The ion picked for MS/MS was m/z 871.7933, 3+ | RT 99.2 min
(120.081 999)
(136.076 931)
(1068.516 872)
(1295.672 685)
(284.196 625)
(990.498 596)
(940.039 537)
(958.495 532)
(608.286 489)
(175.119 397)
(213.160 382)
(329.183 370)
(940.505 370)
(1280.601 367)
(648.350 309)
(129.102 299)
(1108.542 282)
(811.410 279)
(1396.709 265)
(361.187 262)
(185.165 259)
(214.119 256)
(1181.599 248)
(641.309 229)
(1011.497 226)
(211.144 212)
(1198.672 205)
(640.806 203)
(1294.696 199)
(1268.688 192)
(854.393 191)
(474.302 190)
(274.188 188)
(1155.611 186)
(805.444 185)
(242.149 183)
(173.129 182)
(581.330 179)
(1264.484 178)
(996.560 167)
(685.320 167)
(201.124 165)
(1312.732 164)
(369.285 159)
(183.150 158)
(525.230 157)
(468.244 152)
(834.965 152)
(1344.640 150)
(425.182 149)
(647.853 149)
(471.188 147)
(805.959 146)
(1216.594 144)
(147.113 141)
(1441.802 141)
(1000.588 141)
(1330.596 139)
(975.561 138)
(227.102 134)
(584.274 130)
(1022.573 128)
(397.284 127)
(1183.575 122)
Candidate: SLQLPEIQLPTIPSEIM(ox)VPC(cam)FGK - 90%
Theoretical neutral mass: 2612.3594 Da
Error: -0.5 ppm
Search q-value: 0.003
From protein: Vitellogenin domain-containing protein (apobb.1, A0A8C4GX89)
Protein's organism: Dicentrarchus labrax
Residues whose order the peaks leave open: S1-L2, L4-I12, P13-I16, M17-V18, P19-G22
What each peak is: y1+ +K at 147.11 | y5+ at 608.29 | y7+ +M(ox)V at 854.39 | y11+ at 1280.60 | y11++ at 640.81 | b2+ +SL at 201.12 | b3+ +Q at 329.18 | y1-H2O+ at 129.10 | a2+ at 173.13 | Imm-F at 120.08 | y11++ iso1 at 641.31

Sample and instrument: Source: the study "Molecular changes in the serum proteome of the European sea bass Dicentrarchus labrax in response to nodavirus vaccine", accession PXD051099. Species: Dicentrarchus labrax. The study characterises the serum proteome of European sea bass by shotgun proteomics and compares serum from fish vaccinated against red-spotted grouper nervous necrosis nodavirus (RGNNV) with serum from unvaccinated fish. Proteins were digested with trypsin. Spectra from Orbitrap Exploris 480.